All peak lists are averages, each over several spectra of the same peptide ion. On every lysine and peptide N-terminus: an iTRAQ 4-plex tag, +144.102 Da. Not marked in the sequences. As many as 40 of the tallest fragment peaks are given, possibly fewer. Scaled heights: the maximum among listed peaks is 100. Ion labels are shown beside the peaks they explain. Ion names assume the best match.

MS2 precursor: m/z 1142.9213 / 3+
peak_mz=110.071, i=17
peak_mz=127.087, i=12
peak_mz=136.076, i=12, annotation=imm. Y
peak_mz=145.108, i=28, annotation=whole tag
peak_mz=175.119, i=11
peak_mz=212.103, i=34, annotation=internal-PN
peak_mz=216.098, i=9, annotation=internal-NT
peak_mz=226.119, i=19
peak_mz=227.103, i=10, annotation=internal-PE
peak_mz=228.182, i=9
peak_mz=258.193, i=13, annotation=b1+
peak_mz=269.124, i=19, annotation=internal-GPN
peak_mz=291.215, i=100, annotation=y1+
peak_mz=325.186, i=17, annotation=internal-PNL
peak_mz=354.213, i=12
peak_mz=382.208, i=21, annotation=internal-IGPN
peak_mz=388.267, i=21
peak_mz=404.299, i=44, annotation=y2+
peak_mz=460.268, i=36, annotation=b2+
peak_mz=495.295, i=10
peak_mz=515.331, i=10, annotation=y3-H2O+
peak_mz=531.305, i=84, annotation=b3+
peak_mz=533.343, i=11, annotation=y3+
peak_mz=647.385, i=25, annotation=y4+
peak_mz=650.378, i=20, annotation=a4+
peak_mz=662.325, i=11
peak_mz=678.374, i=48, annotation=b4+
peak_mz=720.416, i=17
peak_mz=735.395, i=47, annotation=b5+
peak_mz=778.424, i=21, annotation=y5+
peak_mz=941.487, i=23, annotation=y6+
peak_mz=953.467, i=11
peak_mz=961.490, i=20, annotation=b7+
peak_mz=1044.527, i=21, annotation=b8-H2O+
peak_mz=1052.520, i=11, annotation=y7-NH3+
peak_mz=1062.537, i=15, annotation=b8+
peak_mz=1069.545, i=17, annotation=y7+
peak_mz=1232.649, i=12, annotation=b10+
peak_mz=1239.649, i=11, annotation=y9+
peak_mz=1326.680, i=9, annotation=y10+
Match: IW(+15.99)AFGPETIGPNLLTDNTSGIQYMNEIK
ID confidence: 99%
Elemental formula: C149[13C]6H240N36[15N]2O47S | Theoretical neutral mass: 3425.7421 Da | Explained intensity: 83% | Backbone bonds with an ion: 17 of 27

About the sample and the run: The specimen is from Plasmodium falciparum. Frag. method: HCD.